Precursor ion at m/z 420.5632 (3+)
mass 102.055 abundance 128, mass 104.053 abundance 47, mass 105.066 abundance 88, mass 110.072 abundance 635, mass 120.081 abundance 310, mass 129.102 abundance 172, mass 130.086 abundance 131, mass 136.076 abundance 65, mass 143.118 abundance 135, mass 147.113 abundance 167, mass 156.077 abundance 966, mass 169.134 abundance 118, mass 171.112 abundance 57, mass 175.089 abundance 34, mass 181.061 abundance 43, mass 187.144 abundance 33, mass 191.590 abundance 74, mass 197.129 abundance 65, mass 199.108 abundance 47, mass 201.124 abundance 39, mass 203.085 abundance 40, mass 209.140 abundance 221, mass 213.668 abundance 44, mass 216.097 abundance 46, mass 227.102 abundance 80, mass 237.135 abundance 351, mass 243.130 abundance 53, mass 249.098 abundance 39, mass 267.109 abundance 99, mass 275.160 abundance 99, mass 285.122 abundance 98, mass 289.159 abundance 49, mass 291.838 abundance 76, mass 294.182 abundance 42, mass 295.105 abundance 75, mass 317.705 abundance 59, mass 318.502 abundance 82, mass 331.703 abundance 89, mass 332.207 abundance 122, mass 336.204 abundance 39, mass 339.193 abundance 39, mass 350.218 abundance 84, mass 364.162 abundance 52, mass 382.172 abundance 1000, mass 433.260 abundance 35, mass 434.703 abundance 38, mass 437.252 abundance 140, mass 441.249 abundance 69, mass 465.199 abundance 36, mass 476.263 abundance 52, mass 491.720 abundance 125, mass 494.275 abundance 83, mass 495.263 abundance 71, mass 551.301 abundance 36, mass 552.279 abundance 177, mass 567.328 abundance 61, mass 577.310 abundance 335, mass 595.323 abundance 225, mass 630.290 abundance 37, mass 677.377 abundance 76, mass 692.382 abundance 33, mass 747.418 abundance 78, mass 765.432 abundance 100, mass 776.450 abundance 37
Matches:
* HVLSGTLGIPEH, very high
Elemental formula: C56H90N16O17 | Calculated mass: 1258.6670 Da | Share of listed intensity explained: 68% | Organism: Mus musculus | Observed mass: 1258.668 Da | Cleavage: one end was not made by the enzyme | Order not shown by the fragments: H1-V2
Peak annotations: 102.055 imm E, 110.072 imm H, 143.118 internal-LG-CO, 156.077 y(1), 171.112 internal-LG, 191.590 y(3) 2+, 199.108 internal-PE-CO, 201.124 internal-LS, 209.140 a(2), 227.102 internal-PE, 237.135 b(2), 267.109 y(2)-H2O, 285.122 y(2), 289.159 b(6)-H2O 2+, 332.207 b(3)-H2O, 350.218 b(3), 364.162 y(3)-H2O, 382.172 y(3), 437.252 b(4), 476.263 b(5)-H2O, 494.275 b(5), 495.263 y(4), 552.279 y(5), 567.328 a(6), 577.310 b(6)-H2O, 595.323 b(6), 747.418 b(8)-H2O, 765.432 b(8)

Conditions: The sample is from Mus musculus. Conditions of this sample: strain: C57BL/10J; extract: SDS lysate, MED FASP LysC and trypsin digest. The protease used was trypsin. The measurements used Q Exactive HF as the mass spectrometer and HCD for fragmentation.